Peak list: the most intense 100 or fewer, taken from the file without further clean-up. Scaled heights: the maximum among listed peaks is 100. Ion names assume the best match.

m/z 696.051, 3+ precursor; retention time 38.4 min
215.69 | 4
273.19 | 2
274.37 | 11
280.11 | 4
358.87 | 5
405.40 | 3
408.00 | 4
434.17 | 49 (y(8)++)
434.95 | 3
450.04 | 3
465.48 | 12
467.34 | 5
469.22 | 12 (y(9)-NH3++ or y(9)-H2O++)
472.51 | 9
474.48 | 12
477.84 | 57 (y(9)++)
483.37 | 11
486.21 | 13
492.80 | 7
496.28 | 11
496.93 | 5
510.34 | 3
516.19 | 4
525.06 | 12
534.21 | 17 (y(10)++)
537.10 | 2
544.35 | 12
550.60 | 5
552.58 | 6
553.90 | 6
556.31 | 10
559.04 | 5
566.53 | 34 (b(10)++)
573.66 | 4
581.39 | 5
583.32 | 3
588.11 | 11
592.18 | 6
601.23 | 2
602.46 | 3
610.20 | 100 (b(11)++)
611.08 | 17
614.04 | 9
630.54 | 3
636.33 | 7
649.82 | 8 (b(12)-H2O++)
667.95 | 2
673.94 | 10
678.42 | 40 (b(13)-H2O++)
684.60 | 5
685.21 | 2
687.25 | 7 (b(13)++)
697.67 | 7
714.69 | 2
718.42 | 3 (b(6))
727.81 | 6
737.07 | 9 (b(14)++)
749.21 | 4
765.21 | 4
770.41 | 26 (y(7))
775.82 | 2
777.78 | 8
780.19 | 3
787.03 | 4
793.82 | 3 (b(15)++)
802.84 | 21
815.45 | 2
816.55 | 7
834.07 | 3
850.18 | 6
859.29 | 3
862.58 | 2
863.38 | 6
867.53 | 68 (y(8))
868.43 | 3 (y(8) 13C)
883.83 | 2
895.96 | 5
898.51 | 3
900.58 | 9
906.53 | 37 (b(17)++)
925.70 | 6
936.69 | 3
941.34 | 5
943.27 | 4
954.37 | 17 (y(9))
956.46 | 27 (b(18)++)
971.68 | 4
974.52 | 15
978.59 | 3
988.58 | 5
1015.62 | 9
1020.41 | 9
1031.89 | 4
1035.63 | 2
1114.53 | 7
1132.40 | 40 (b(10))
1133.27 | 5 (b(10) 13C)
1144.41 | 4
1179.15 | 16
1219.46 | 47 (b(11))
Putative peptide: IFTREAGDELSPGVNLLVR
Estimated confidence: 99%
Also possible: none in contention
Calculated mass: 2085.1219 Da
Share of listed intensity explained: 56%
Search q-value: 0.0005
Neutral mass: 2085.131 Da
Residues the ladder does not order: I1-A6, G7-E9

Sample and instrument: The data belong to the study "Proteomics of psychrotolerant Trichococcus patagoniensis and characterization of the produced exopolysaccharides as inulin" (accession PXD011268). The sample originates from Trichococcus patagoniensis. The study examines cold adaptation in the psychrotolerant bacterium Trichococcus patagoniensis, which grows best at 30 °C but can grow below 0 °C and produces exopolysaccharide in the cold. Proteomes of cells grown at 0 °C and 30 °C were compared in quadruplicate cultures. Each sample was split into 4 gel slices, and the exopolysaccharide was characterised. Sample conditions: strain: DSM 18806T; material: cells; treatment: growth at 30 °C; extract: French press lysate, in-gel tryptic digest; fraction: gel slice d. The digestion used trypsin. The instrument was LTQ Orbitrap, and the fragmentation method was CID. Fragment m/z values are accurate only to about 0.5.